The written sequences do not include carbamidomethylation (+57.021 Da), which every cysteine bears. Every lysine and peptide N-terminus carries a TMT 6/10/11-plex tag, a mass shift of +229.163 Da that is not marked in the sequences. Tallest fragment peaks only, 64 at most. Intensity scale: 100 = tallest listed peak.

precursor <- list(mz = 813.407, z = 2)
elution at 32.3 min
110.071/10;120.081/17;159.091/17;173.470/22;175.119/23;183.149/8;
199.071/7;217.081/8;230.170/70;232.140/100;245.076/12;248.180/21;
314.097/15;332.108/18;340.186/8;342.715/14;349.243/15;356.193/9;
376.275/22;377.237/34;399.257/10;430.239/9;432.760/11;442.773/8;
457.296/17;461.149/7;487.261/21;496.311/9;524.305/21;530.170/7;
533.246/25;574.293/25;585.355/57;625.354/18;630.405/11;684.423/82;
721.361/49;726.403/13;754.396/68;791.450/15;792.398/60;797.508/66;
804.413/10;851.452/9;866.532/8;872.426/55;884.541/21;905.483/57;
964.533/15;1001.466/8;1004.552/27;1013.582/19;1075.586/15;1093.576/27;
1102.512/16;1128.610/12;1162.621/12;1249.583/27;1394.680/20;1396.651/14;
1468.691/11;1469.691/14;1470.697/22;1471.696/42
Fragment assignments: 120.081 -> Imm-F, 159.091 -> Imm-W, 175.119 -> y1, 230.170 -> cleaved tag, 232.140 -> y2, 340.186 -> int EPI, 349.243 -> a1, 377.237 -> b1, 496.311 -> a2, 524.305 -> b2, 533.246 -> y4, 625.354 -> b3, 726.403 -> a4, 754.396 -> b4, 804.413 -> p-H2O²⁺, 851.452 -> b5, 872.426 -> y7, 964.533 -> b6, 1001.466 -> y8, 1093.576 -> b7, 1102.512 -> y9, 1249.583 -> y10, 1394.680 -> b9
Top candidate: FFTEPIEWN[Deamidated]GR 0.99
Molecular formula: C74[13C]4H109N16[15N]O21
Bond coverage: 9 of 10

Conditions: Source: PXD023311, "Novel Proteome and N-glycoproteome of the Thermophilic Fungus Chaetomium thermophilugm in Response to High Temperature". The material is from Thermochaetoides thermophila. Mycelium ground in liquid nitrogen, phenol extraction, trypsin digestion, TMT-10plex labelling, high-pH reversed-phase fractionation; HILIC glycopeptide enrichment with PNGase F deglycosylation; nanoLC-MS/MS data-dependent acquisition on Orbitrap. Sample details: strain: CGMCC 3.17990; material: mycelium; medium: CCM medium; time: 3 days growth; temperature: 30, 50 and 55 °C mixed in one TMT set; fraction: 15. Digestion of the proteins employed trypsin. Setup: Q Exactive Plus, HCD.